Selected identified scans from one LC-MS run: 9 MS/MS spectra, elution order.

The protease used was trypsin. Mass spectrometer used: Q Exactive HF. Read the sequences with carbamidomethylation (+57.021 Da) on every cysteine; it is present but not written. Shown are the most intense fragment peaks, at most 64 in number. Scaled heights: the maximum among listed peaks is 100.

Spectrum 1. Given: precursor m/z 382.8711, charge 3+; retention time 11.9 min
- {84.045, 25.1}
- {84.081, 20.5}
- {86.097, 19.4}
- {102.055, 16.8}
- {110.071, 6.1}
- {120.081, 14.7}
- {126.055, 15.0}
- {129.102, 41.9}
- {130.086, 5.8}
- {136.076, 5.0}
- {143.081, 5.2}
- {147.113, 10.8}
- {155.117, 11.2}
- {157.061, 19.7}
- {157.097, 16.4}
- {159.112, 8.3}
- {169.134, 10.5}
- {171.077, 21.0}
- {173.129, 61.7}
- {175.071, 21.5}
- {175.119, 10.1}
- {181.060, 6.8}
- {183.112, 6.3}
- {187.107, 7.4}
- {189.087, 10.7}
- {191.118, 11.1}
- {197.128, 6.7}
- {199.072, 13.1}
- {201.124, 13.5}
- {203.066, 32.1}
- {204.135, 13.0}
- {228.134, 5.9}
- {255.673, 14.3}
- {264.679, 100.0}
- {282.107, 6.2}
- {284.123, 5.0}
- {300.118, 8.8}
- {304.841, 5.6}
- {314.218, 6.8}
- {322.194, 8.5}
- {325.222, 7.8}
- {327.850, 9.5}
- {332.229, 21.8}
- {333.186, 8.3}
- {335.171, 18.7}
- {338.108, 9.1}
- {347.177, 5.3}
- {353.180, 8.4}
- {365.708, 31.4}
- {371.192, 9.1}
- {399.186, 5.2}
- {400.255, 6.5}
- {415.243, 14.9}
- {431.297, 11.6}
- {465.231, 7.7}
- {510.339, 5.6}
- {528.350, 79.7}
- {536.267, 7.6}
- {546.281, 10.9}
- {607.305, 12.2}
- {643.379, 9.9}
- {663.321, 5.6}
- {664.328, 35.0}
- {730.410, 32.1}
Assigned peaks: 147.113 y1 +K; 204.135 y2 +G; 332.229 y3 +K; 431.297 y4 +V; 528.350 y5 +P; 264.679 y5++; 643.379 y6 +D; 322.194 y6++; 730.410 y7 +S; 365.708 y7++; 415.243 y8++ +V; 129.102 y1-H2O; 130.086 y1-NH3; 187.107 y2-NH3; 314.218 y3-H2O; 199.072 b2-H2O; 300.118 b3-H2O; 399.186 b4-H2O; 102.055 a1; 189.087 a2; 325.222 internal-PVK; 84.045 imm(E-H2O); 84.081 imm(K-NH3)
ID: ESTVSDPVKGK
Reliability: 0.99
PTMs: none; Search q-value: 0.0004

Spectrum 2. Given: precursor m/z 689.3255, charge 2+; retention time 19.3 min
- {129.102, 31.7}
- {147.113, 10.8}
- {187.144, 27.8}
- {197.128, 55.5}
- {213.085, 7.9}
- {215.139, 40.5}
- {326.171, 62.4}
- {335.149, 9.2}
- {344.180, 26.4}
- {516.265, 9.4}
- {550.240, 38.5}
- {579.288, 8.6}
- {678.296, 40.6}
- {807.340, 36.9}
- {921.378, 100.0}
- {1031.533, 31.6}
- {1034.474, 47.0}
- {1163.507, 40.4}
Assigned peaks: 335.149 y2 +CR; 550.240 y4 +SQ; 678.296 y5 +Q; 807.340 y6 +E; 921.378 y7 +N; 1034.474 y8 +I; 1163.507 y9 +E; 215.139 b2 +LT; 344.180 b3 +E; 197.128 b2-H2O; 326.171 b3-H2O; 187.144 a2
ID: LTEINEQSQCR
Reliability: 0.99
PTMs: only the fixed ones; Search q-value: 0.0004

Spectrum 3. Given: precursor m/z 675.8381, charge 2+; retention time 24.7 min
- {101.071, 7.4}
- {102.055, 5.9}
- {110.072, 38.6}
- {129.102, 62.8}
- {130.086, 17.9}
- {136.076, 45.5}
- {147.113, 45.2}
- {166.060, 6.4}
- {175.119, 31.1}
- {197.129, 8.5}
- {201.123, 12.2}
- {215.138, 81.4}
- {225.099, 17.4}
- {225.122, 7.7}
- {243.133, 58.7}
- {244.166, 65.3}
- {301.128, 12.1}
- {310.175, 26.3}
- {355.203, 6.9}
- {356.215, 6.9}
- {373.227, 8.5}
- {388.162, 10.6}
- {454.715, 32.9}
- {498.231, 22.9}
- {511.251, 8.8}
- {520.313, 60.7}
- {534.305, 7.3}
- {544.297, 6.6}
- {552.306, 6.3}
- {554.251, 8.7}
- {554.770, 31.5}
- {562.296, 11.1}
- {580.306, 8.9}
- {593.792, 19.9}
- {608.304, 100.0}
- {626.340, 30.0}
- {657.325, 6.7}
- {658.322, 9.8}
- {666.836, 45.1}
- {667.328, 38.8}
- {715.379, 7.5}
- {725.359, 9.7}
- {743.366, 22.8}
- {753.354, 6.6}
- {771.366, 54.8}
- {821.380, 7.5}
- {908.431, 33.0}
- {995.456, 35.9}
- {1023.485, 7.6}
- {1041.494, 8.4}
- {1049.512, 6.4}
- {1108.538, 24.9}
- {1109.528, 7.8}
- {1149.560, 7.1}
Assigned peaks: 147.113 y1 +K; 310.175 y2 +Y; 511.251 y4 +SN; 608.304 y5 +P; 771.366 y6 +Y; 908.431 y7 +H; 454.715 y7++; 995.456 y8 +S; 498.231 y8++; 1108.538 y9 +L; 554.770 y9++; 243.133 b2 +EI; 356.215 b3 +L; 580.306 b5 +SH; 743.366 b6 +Y; 1041.494 b9 +PSN; 129.102 y1-H2O; 130.086 y1-NH3; 753.354 y6-H2O; 225.122 b2-H2O; 562.296 b5-H2O; 725.359 b6-H2O; 1023.485 b9-H2O; 102.055 a1; 215.138 a2; 715.379 a6; 666.836 precursor-H2O++; 667.328 precursor-NH3++; 201.123 internal-LS; 225.099 internal-SH; 301.128 internal-HY; 388.162 internal-SHY; 110.072 imm(H); 136.076 imm(Y)
ID: EILSHYPSNYK
Reliability: 0.99
PTMs: none; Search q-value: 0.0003

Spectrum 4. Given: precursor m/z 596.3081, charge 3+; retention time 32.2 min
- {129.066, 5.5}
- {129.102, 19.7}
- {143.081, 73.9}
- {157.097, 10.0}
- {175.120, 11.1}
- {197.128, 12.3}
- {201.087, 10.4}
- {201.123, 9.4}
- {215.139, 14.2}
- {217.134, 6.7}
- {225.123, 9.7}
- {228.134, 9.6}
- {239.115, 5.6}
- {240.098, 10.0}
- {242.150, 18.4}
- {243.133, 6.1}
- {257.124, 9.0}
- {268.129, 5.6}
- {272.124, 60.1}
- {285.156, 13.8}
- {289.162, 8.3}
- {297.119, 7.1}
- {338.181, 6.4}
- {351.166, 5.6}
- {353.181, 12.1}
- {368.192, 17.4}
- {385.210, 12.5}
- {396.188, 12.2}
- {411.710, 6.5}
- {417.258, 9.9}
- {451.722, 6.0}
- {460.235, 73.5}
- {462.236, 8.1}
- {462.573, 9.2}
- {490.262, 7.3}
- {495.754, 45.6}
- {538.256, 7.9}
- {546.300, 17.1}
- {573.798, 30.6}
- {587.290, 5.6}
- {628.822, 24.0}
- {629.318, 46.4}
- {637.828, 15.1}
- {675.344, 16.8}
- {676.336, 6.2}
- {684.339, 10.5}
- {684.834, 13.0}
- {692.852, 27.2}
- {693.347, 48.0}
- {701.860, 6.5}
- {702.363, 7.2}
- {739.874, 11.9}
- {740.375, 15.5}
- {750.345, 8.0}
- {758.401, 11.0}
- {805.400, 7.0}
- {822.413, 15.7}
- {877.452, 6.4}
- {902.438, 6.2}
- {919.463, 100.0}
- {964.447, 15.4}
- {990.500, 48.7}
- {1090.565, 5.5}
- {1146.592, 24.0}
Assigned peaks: 175.120 y1 +R; 289.162 y2 +N; 417.258 y3 +K; 546.300 y4 +E; 675.344 y5 +E; 822.413 y6 +F; 411.710 y6++; 919.463 y7 +P; 460.235 y7++; 990.500 y8 +A; 495.754 y8++; 1146.592 y10 +GV; 573.798 y10++; 637.828 y11++ +Q; 701.860 y12++ +Q; 758.401 y13++ +L; 143.081 b2 +AA; 272.124 b3 +E; 385.210 b4 +L; 902.438 y7-NH3; 451.722 y7-NH3++; 628.822 y11-H2O++; 629.318 y11-NH3++; 692.852 y12-H2O++; 693.347 y12-NH3++; 129.102 internal-GV-CO; 157.097 internal-GV; 201.087 internal-AE; 215.139 internal-EL-CO; 225.123 internal-EL-H2O; 228.134 internal-GVA; 242.150 internal-LQ; 243.133 internal-EL; 257.124 internal-QQ; 285.156 internal-QGV; 702.363 y12++ 13C
ID: AAELQQGVAPFEEKNR
Reliability: 0.99
PTMs: none; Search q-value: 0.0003

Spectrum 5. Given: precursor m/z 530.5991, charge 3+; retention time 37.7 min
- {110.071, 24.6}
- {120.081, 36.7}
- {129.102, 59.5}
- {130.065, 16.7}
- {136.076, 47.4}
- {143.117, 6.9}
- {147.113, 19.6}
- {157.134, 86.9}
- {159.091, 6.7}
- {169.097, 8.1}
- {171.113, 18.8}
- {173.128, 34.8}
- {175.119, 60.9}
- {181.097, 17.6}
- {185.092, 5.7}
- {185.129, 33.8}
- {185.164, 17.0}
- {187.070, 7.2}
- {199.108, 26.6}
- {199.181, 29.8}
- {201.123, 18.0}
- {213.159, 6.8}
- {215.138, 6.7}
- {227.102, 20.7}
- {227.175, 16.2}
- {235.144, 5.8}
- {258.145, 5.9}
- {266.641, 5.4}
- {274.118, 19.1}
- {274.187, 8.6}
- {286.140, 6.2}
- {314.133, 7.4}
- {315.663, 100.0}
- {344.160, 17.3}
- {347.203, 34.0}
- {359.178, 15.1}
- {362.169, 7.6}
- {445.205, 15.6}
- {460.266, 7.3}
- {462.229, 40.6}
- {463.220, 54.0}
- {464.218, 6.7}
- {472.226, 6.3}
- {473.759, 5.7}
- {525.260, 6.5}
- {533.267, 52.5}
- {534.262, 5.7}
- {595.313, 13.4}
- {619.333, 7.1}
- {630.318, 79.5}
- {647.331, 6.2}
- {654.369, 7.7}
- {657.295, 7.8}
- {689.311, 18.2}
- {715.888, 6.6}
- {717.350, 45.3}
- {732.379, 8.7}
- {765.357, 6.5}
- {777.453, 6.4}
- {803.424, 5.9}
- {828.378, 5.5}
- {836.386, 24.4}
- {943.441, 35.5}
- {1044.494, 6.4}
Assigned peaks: 175.119 y1 +R; 347.203 y3 +AT; 462.229 y4 +D; 533.267 y5 +A; 630.318 y6 +P; 315.663 y6++; 717.350 y7 +S; 359.178 y7++; 943.441 y9 +PE; 472.226 y9++; 1044.494 y10 +T; 185.129 b2 +AL; 647.331 b6; 445.205 y4-NH3; 828.378 y8-H2O; 463.220 y9-H2O++; 157.134 a2; 169.097 internal-PA; 171.113 internal-PT-CO; 181.097 internal-PT-H2O; 185.092 internal-SP; 187.070 internal-AD; 199.108 internal-PT; 227.102 internal-PE; 314.133 internal-PES; 344.160 internal-PTY-H2O; 362.169 internal-PTY; 689.311 internal-PTYTPE; 136.076 imm(Y)
ID: ALPTYTPESPADATR
Reliability: 0.99
PTMs: none; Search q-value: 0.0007

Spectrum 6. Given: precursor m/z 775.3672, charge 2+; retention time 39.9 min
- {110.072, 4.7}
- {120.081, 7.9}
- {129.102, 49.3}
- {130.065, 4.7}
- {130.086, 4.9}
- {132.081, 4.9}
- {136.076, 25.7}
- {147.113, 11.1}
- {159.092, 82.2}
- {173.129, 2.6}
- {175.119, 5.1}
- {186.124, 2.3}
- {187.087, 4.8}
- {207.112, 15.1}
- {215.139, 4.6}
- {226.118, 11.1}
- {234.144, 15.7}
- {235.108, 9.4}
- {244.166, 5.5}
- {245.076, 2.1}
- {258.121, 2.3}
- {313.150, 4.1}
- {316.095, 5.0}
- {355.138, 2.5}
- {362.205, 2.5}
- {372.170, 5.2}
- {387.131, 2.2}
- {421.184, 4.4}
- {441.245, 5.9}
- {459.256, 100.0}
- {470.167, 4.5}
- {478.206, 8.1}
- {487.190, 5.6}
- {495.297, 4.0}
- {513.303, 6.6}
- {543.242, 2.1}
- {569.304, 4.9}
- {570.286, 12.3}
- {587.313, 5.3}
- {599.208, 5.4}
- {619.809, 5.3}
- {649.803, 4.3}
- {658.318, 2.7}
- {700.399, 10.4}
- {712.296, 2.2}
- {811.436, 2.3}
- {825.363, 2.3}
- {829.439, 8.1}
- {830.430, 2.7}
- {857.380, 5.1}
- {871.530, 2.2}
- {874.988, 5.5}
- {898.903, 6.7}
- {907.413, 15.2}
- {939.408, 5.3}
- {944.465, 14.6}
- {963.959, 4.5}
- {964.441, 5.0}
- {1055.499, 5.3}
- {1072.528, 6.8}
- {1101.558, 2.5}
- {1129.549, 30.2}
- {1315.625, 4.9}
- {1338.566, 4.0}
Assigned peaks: 147.113 y1 +K; 234.144 y2 +S; 362.205 y3 +Q; 459.256 y4 +P; 587.313 y5 +Q; 700.399 y6 +L; 829.439 y7 +E; 944.465 y8 +D; 1072.528 y9 +Q; 1129.549 y10 +G; 1315.625 y11 +W; 658.318 y11++; 235.108 b2 +YA; 421.184 b3 +W; 478.206 b4 +G; 129.102 y1-H2O; 130.086 y1-NH3; 441.245 y4-H2O; 569.304 y5-H2O; 570.286 y5-NH3; 811.436 y7-H2O; 1055.499 y9-NH3; 649.803 y11-NH3++; 207.112 a2; 226.118 internal-QP; 245.076 internal-DE; 258.121 internal-AW; 313.150 internal-PQS; 487.190 internal-WGQD; 136.076 imm(Y); 159.092 imm(W)
ID: YAWGQDELQPQSK
Reliability: 0.99
PTMs: none; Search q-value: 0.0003

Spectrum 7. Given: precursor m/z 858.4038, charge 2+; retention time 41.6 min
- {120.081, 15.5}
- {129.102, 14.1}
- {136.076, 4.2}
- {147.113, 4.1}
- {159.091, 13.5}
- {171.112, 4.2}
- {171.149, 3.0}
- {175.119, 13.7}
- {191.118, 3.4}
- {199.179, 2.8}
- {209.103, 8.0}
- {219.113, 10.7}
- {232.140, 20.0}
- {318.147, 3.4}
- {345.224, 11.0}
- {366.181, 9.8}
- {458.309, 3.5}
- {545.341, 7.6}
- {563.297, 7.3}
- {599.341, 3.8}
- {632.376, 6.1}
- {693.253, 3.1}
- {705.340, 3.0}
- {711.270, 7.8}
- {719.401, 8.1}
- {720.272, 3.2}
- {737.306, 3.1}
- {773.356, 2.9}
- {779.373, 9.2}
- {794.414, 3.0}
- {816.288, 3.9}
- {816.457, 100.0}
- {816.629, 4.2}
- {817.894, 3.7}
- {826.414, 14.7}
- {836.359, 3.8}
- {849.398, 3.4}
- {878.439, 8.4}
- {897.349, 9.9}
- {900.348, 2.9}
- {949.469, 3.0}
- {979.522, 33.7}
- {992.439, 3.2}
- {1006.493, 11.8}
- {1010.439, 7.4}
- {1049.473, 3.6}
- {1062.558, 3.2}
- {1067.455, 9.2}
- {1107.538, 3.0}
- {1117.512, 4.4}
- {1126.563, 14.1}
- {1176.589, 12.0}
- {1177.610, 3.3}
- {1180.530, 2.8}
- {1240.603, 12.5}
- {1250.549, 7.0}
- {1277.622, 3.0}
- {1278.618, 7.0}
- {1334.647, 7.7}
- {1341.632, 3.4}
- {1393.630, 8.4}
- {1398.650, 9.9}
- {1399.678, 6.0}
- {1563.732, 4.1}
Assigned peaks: 175.119 y1 +R; 232.140 y2 +G; 345.224 y3 +L; 458.309 y4 +L; 545.341 y5 +S; 632.376 y6 +S; 719.401 y7 +S; 816.457 y8 +P; 979.522 y9 +Y; 1126.563 y10 +M(ox); 1240.603 y11 +N; 1341.632 y12 +T; 1398.650 y13 +G; 773.356 y14++ +M(ox); 171.112 b2 +LG; 318.147 b3 +M(ox); 737.306 b7; 900.348 b8 +Y; 1062.558 y10-CH4SO; 720.272 b7-NH3; 836.359 b8-CH4SO; 826.414 precursor-CH4SO++; 849.398 precursor-H2O++; 136.076 imm(Y)
ID: LGM(ox)GTNM(ox)YPSSSLLGR
Reliability: 0.90
PTMs: oxidation on M3 and oxidation on M7; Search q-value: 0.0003

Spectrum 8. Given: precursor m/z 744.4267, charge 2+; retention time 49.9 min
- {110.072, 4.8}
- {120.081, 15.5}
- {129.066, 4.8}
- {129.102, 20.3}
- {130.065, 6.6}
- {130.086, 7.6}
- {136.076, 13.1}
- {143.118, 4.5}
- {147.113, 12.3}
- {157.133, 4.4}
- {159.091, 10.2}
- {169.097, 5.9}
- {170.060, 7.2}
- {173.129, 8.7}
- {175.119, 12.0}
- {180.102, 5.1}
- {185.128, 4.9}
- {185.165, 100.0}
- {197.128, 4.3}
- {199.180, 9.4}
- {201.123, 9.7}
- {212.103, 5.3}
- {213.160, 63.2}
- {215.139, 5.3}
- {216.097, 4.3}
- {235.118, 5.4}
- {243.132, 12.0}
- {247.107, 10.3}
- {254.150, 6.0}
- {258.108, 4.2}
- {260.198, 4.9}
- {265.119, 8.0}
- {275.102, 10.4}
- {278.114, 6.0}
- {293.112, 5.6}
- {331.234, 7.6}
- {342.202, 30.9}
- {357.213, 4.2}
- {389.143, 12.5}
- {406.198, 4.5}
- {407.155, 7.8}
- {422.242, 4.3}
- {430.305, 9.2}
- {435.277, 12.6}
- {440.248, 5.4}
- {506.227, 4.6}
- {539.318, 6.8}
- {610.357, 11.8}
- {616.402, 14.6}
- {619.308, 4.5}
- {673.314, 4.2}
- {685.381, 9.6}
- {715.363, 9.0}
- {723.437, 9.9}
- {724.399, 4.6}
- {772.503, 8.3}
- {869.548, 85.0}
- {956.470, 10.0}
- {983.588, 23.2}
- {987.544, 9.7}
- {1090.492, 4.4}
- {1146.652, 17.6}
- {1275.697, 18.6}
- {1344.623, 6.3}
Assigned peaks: 147.113 y1 +K; 260.198 y2 +I; 331.234 y3 +A; 430.305 y4 +V; 616.402 y6 +SV; 869.548 y9 +PGV; 435.277 y9++; 983.588 y10 +N; 1146.652 y11 +Y; 1275.697 y12 +E; 213.160 b2 +VI; 342.202 b3 +E; 619.308 b5 +YN; 129.102 y1-H2O; 130.086 y1-NH3; 185.165 a2; 157.133 internal-AI-CO; 185.128 internal-AI; 212.103 internal-NP; 215.139 internal-IE-CO; 243.132 internal-IE; 254.150 internal-PGV; 265.119 internal-EY-CO; 275.102 internal-EY-H2O; 278.114 internal-YN; 293.112 internal-EY; 357.213 internal-SVVA; 389.143 internal-EYN-H2O; 406.198 internal-IEY; 407.155 internal-EYN; 440.248 internal-PGVSV; 539.318 internal-PGVSVV; 136.076 imm(Y)
ID: VIEYNPGVSVVAIK
Reliability: 0.99
PTMs: none; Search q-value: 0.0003

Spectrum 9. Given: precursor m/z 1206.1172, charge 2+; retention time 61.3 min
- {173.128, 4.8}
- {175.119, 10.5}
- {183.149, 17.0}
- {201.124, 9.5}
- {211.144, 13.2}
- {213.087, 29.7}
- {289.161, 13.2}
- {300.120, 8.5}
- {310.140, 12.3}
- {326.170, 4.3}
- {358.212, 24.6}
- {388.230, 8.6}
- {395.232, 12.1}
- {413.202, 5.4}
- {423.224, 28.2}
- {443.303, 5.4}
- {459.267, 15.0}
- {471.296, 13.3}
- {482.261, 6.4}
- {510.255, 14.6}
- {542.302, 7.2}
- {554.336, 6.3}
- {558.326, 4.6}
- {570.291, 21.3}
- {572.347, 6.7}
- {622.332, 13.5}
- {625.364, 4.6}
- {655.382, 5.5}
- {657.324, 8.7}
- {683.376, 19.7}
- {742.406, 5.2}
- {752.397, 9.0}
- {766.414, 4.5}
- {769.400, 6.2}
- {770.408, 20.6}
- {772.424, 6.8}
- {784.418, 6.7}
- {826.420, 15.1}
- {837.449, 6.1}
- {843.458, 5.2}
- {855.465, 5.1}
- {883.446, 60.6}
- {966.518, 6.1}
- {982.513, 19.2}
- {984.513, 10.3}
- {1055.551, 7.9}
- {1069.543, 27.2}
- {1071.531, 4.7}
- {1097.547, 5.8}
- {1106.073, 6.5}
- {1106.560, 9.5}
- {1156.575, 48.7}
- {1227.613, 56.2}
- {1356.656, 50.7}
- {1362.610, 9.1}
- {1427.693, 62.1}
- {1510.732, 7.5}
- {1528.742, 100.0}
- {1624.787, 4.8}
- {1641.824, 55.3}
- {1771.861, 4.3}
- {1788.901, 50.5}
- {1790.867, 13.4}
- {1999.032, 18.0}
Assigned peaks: 175.119 y1 +R; 289.161 y2 +N; 388.230 y3 +V; 459.267 y4 +A; 622.332 y5 +Y; 769.400 y6 +F; 826.420 y7 +G; 883.446 y8 +G; 982.513 y9 +V; 1069.543 y10 +S; 1156.575 y11 +S; 1227.613 y12 +A; 1356.656 y13 +E; 1427.693 y14 +A; 1528.742 y15 +T; 1641.824 y16 +L; 1788.901 y17 +F; 1999.032 y19 +PI; 201.124 b2 +IS; 413.202 b4 +PD; 510.255 b5 +P; 770.408 b7 +IF; 1510.732 y15-H2O; 1624.787 y16-NH3; 1097.547 y21-NH3++; 752.397 b7-H2O; 173.128 a2; 482.261 a5; 183.149 internal-PI-CO; 211.144 internal-PI; 213.087 internal-PD; 300.120 internal-SPD; 310.140 internal-PDP; 326.170 internal-DPI; 358.212 internal-PIF; 423.224 internal-PDPI; 471.296 internal-PIFL; 570.291 internal-PDPIF; 572.347 internal-PIFLT; 683.376 internal-PDPIFL
ID: ISPDPIFLTAEASSVGGFYAVNR
Reliability: 0.99
PTMs: none; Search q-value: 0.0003